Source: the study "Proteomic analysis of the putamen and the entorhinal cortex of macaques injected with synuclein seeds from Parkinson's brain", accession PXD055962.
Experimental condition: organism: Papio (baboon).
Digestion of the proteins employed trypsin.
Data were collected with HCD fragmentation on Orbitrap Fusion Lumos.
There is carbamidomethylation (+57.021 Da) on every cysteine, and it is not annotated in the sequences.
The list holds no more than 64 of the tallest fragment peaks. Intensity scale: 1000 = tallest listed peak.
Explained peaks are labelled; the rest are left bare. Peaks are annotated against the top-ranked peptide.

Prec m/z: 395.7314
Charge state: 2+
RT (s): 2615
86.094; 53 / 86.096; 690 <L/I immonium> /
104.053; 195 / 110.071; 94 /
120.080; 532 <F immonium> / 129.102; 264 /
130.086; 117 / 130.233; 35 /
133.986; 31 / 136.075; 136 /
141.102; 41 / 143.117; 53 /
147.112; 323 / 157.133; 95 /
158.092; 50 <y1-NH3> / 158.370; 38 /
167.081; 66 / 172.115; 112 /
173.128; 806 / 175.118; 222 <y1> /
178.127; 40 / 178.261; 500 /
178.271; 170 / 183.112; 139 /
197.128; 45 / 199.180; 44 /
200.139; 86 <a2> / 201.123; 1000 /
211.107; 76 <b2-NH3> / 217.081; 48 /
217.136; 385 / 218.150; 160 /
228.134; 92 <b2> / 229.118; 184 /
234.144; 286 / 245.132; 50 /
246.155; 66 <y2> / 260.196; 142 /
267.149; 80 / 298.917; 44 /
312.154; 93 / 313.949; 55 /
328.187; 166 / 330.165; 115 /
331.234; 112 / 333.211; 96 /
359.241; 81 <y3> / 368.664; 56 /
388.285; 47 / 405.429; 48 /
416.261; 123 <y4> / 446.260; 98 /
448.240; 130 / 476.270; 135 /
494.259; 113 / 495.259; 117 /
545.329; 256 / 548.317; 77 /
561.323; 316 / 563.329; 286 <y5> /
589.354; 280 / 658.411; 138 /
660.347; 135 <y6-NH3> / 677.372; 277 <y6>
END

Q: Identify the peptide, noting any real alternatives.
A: LNFGLAR [99%]
Likely also present: MLVDLAK (2+, m/z 395.23): y1 147.112, y2 218.150, b2 245.132, y3 331.234, y4 446.260, y5 545.329, y6 658.411